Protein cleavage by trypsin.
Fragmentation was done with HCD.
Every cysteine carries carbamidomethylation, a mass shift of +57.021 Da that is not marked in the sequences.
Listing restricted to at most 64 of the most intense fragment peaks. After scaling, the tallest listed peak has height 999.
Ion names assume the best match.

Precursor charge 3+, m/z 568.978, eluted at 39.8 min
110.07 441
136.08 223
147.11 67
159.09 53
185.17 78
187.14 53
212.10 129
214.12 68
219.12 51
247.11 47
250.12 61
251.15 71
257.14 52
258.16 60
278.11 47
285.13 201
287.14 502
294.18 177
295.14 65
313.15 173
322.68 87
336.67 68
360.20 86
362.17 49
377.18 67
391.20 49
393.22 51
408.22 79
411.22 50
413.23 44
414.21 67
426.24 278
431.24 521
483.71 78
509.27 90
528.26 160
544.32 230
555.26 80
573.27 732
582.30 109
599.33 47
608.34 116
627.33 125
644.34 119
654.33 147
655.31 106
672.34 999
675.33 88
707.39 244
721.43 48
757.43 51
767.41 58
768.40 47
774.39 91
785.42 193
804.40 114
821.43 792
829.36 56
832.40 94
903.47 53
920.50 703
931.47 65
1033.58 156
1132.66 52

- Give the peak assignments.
  - 147.11: y_1
- 294.18: y_2
- 431.24: y_3
- 544.32: y_4
- 707.39: y_5
- 821.43: y_6
- 411.22: y_6(2+)
- 920.50: y_7
- 1033.58: y_8
- 1132.66: y_9
- 212.10: b_2
- 313.15: b_3
- 426.24: b_4
- 573.27: b_5
- 672.34: b_6
- 785.42: b_7
- 413.23: y_3-H2O
- 414.21: y_3-NH3
- 804.40: y_6-NH3
- 903.47: y_7-NH3
- 295.14: b_3-H2O
- 408.22: b_4-H2O
- 509.27: b_5-CH4SO
- 555.26: b_5-H2O
- 608.34: b_6-CH4SO
- 654.33: b_6-H2O
- 655.31: b_6-NH3
- 721.43: b_7-CH4SO
- 767.41: b_7-H2O
- 768.40: b_7-NH3
- 644.34: a_6
- 757.43: a_7
- 214.12: int VN
- 219.12: int M[Oxidation]V-CO
- 247.11: int M[Oxidation]V
- 250.12: int NY-CO
- 251.15: int IH
- 257.14: int HF-CO
- 278.11: int NY
- 285.13: int HF
- 360.20: int IM[Oxidation]V
- 362.17: int TIM[Oxidation]
- 377.18: int VNY
- 391.20: int NYI
- 528.26: int NYIH
- 110.07: immonium H
- 136.08: immonium Y

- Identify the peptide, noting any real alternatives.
  * PNTIM[Oxidation]VLVNYIHFK	0.99

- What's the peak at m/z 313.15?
  Peak m/z 313.15 -> b_3: the first 3 residues (PNT), charge 1+.

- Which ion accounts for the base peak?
  It is b_6 at m/z 672.34: the first 6 residues (PNTIMV), charge 1+.